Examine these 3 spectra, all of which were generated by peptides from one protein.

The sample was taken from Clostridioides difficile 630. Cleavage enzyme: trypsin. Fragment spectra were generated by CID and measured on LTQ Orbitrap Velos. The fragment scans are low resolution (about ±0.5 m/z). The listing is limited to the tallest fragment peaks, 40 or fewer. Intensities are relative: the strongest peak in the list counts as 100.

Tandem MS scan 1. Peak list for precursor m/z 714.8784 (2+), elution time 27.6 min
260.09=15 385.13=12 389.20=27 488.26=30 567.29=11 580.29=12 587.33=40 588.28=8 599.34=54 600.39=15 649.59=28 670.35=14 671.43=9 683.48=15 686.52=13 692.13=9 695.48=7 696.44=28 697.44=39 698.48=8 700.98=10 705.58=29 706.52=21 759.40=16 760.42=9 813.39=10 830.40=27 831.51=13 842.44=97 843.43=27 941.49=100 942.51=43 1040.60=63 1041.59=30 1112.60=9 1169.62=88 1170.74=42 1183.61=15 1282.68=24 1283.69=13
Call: MKEVVENPNAAVK (prob. 0.99)
Fragment matches: y9 at 941.49, y8 at 842.44, y11 at 1169.62, y10 at 1040.60, y6 at 599.34, y9 iso1 at 942.51, y11 iso1 at 1170.74, b5 at 587.33, b4 at 488.26, y12++ at 649.59, y7-NH3 at 696.44, y8 iso1 at 843.43, b3 at 389.20, b7 at 830.40, b12 at 1282.68, y6 iso1 at 600.39, b2 at 260.09, b11 at 1183.61, b7 iso1 at 831.51, b12 iso1 at 1283.69, b7-NH3 at 813.39, b10 at 1112.60, b5 iso1 at 588.28, y7-H2O at 695.48

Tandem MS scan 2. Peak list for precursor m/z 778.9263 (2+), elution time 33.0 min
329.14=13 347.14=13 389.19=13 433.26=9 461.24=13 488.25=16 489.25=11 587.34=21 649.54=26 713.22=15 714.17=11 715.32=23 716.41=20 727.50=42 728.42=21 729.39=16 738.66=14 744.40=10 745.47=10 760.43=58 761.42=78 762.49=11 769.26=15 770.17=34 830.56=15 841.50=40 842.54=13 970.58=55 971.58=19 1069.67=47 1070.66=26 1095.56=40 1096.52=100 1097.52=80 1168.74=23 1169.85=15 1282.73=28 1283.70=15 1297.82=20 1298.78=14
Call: MKEVVENPNAAVKK (prob. 0.99)
Fragment matches: y9 at 970.58, y10 at 1069.67, y7 at 727.50, b10-NH3 at 1095.56, y8 at 841.50, p-H2O++ at 770.17, b12 at 1282.73, y12++ at 649.54, y10 iso1 at 1070.66, y11 at 1168.74, b5 at 587.34, y7 iso1 at 728.42, y12 at 1297.82, b6 at 716.41, y9 iso1 at 971.58, b4 at 488.25, b12 iso1 at 1283.70, b7 at 830.56, y11 iso1 at 1169.85, y12 iso1 at 1298.78, y8 iso1 at 842.54, b3 at 389.19

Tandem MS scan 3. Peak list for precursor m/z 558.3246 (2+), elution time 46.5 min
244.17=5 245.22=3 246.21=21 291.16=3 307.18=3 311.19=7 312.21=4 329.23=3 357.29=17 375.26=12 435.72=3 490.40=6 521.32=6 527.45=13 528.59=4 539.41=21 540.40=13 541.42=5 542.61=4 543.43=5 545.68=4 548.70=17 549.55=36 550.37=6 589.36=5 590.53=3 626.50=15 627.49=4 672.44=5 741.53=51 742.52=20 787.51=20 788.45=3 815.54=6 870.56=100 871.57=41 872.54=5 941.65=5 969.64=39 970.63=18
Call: RGSLIVDEVK (prob. 0.99)
Fragment matches: b8 at 870.56, b7 at 741.53, b8 iso1 at 871.57, b9 at 969.64, p-H2O++ at 549.55, y2 at 246.21, b7 iso1 at 742.52, b9 iso1 at 970.63, y3-H2O at 357.29, b6 at 626.50, b5 at 527.45, y3 at 375.26, y4 at 490.40, y7 at 815.54, y5 at 589.36, b6 iso1 at 627.49, b5 iso1 at 528.59

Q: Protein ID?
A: (R)-2-hydroxyisocaproyl-CoA dehydratase beta subunit (hadC, Q5U923).

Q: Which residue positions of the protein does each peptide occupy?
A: MKEVVENPNAAVK (8-20), MKEVVENPNAAVKK (8-21), RGSLIVDEVK (301-310).

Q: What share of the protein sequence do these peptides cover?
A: 6% of the protein: 24 of 375 residues.